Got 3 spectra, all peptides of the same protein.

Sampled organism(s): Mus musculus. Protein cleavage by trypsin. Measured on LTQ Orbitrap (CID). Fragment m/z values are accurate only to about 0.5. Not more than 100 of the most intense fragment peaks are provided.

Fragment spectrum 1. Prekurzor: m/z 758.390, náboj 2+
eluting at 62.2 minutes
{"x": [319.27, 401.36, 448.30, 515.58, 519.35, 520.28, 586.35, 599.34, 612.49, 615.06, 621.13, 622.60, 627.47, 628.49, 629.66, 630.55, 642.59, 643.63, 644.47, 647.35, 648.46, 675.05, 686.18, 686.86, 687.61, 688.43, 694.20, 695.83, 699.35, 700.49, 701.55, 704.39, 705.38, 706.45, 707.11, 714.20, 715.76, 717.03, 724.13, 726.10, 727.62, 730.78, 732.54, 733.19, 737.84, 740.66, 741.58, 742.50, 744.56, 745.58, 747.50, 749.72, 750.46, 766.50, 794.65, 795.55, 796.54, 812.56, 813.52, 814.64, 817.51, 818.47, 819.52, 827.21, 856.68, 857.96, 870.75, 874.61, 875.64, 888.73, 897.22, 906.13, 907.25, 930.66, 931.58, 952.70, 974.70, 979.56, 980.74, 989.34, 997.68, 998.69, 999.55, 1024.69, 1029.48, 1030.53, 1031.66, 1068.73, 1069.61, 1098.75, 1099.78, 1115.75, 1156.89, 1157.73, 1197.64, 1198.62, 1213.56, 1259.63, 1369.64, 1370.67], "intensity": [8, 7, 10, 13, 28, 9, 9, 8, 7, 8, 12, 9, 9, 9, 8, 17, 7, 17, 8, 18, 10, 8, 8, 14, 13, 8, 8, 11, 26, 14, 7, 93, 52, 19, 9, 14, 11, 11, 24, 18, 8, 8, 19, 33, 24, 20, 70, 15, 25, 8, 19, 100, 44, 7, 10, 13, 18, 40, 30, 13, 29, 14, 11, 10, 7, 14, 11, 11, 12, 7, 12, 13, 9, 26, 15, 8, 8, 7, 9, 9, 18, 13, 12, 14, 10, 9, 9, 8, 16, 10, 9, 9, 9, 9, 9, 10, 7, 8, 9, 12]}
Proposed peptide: AWTQVLLGQAED(+57.02)K
P(correct): 85%
Interpreted peaks:
319.27	y2
448.30	y3
519.35	y4
647.35	y5
704.39	y6
817.51	y7
930.66	y8
515.58	y9++
1157.73	y10
586.35	b5
812.56	b7
997.68	b9
1068.73	b10
1197.64	b11
795.55	b7-NH3
979.56	b9-H2O
749.72	p-H2O++
520.28	y4 iso1
705.38	y6 iso1
818.47	y7 iso1
931.58	y8 iso1
998.69	b9 iso1

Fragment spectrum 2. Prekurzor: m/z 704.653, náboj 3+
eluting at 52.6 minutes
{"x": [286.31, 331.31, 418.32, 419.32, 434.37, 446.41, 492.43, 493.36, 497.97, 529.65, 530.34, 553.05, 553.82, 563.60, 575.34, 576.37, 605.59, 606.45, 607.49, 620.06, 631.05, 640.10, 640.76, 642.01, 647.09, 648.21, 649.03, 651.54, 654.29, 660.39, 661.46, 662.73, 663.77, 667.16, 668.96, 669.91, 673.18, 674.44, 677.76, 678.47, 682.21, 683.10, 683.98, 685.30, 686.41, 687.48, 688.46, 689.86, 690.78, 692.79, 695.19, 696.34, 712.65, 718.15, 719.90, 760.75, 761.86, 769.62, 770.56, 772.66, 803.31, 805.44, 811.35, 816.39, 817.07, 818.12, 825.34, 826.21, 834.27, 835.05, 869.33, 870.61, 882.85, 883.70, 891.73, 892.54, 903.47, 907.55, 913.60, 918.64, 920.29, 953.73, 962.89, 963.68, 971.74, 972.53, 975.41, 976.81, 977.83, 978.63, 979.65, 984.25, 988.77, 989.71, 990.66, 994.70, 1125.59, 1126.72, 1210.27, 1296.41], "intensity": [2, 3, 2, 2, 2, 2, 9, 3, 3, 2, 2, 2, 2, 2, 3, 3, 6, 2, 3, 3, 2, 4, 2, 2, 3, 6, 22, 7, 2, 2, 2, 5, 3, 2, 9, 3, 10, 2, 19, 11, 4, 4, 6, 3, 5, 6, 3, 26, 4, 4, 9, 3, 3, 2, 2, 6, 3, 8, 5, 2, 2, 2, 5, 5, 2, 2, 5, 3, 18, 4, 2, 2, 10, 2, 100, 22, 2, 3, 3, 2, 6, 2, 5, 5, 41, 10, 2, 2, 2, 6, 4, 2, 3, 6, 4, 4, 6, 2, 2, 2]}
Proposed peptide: (+57.02)-LC(+57.02)DEQLSSQSHYDFGLR
P(correct): 85%
Interpreted peaks:
492.43	y4
907.55	y7
497.97	y8++
649.03	y11++
769.62	y13++
834.27	y14++
891.73	y15++
971.74	y16++
575.34	b4
816.39	b6
685.30	b5-H2O
882.85	y15-NH3++ or y15-H2O++
493.36	y4 iso1

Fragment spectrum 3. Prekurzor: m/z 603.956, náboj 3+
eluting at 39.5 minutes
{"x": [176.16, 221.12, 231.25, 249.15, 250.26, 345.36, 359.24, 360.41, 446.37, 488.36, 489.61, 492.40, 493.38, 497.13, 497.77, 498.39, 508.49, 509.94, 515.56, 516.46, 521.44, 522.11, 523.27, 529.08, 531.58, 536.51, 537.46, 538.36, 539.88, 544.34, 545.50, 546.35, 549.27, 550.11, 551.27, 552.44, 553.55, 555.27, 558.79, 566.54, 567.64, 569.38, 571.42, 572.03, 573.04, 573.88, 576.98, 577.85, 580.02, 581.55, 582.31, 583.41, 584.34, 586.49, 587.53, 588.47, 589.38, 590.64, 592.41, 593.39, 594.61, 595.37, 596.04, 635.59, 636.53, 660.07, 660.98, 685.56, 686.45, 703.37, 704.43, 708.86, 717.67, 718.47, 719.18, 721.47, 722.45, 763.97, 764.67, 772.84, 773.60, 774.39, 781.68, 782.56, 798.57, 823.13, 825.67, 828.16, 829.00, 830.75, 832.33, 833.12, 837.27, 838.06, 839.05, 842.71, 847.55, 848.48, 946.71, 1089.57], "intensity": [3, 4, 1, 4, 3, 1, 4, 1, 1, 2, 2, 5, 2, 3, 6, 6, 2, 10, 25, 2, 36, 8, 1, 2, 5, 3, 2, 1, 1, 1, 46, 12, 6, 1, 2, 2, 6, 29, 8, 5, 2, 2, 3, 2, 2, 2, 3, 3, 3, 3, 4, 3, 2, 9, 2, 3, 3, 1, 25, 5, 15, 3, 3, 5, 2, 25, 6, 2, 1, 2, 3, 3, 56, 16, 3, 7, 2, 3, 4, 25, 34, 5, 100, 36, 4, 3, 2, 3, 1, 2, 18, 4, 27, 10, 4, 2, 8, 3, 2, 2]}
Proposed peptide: FTQDTQPH(+57.02)YIYSPR
P(correct): 90%
Interpreted peaks:
522.11	y4
545.50	y8++
660.07	y10++
717.67	y11++
781.68	y12++
521.44	y12+++
832.33	y13++
555.27	y13+++
249.15	b2
492.40	b4
721.47	b6
588.47	b9++
703.37	b6-H2O
221.12	a2
772.84	y12-NH3++ or y12-H2O++
493.38	b4 iso1
523.27	y4 iso1
722.45	b6 iso1

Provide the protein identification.
Cytoplasmic dynein 1 heavy chain 1 (Dync1h1, Q9JHU4).